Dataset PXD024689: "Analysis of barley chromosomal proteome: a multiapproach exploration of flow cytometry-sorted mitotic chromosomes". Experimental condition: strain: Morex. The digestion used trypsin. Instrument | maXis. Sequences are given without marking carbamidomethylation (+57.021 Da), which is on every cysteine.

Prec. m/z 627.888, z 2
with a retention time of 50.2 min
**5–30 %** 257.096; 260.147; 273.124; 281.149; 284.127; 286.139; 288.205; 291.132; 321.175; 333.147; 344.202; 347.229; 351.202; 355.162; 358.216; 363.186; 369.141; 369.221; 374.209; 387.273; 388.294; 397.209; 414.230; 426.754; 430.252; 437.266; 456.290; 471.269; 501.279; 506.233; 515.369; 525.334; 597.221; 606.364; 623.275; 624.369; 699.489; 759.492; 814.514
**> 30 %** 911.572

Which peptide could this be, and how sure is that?
MVIPDALKVLR (near certain, 99%)

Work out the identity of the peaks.
| m/z | ion |
|---|---|
| 284.127 | internal PDA |
| 288.205 | y2 |
| 344.202 | b3 |
| 387.273 | y3 |
| 397.209 | internal IPDA |
| 456.290 | y8²⁺ |
| 515.369 | y4 |
| 699.489 | y6 |
| 814.514 | y7 |
| 911.572 | y8 |

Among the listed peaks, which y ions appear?
y2, y3, y4, y6, y7 and y8.